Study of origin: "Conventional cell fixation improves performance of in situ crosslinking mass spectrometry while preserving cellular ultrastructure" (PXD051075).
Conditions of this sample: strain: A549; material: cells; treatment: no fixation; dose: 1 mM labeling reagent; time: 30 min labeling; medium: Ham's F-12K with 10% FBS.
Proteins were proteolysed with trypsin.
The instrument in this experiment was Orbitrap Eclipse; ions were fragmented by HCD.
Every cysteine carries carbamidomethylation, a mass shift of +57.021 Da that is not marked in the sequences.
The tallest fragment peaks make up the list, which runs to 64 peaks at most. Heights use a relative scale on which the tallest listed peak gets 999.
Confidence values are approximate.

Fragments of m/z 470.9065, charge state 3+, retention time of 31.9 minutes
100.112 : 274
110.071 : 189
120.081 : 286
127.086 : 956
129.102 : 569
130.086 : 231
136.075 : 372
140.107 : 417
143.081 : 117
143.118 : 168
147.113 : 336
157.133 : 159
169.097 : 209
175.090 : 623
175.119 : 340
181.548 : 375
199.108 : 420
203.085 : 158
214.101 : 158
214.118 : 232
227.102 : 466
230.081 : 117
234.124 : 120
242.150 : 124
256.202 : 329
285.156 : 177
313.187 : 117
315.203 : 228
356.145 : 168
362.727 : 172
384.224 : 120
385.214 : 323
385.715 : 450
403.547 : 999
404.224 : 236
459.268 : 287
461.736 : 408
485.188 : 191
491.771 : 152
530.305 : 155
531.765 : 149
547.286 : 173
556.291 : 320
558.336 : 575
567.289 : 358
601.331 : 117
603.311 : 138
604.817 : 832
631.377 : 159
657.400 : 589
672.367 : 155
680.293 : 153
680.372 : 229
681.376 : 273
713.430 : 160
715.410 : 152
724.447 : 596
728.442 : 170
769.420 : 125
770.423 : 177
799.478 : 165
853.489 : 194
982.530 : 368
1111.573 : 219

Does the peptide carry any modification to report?
No.

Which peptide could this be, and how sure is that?
AMPEEEPVRGPAK
Confidence: 0.99

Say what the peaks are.
129.102: y1-H2O
130.086: y1-NH3
147.113: y1
175.090: a2
203.085: b2
315.203: y3
356.145: int PEE
362.727: y7^2
403.547: y11^3
485.188: int PEEE
491.771: y9^2
547.286: y10-H2O^2
556.291: y10^2
604.817: y11^2
724.447: y7
853.489: y8
982.530: y9
1111.573: y10
Likely co-fragmented peptide: AAAAVVAAAAR, 2+, precursor 471.28. Ions: b2 143.081, y1 175.119, b3 214.118, b4 285.156, b5 384.224, y5 459.268, y6 558.336, y7 657.400, y8 728.442, y9 799.478